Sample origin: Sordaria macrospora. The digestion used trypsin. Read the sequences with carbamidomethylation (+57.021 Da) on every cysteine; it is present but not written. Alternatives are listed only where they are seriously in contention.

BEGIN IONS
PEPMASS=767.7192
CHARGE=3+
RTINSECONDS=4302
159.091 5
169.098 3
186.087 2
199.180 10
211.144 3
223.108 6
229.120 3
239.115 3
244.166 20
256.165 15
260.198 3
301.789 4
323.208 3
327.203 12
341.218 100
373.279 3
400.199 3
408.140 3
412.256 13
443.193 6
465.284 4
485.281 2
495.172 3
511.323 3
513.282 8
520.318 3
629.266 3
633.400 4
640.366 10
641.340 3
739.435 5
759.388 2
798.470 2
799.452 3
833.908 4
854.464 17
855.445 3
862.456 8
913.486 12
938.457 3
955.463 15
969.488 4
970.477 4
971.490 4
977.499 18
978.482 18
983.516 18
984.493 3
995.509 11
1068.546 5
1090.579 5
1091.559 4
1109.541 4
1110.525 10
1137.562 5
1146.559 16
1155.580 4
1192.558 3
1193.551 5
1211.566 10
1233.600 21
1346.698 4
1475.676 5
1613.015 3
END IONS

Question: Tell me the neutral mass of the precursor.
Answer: 2300.136 Da, from (m/z − 1.00728) × 3.

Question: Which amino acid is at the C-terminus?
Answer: It is lysine (K).

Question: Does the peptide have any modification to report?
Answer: No.

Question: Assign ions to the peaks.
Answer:
244.166  y_2 +PK
341.218  y_3 +P
412.256  y_4 +A
511.323  y_5 +V
640.366  y_6 +E
739.435  y_7 +V
854.464  y_8 +D
1146.559  y_10 +YE
1233.600  y_11 +S
256.165  b_3 +AAI
327.203  b_4 +A
513.282  b_5 +W
641.340  b_7 +GA
955.463  b_10 +GQE
1068.546  b_11 +L
1155.580  b_12 +S
323.208  y_3-H2O
1137.562  b_12-H2O
169.098  internal-AP
186.087  internal-GQ
229.120  internal-VE
408.140  internal-YED
495.172  internal-SYED
159.091  Imm-W

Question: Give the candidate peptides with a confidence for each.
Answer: AAIAWGAGQELSYEDVEVAPPK
How sure: confident
Also possible: n/a
Apparently also in the isolation window: IITHPNFNGNTLDNDIM[Oxidation]LIK (3+), giving y_2 260.198, y_3 373.279, b_4 465.284, y_4 520.318, y_5 633.400, y_8 977.499, y_9 1090.579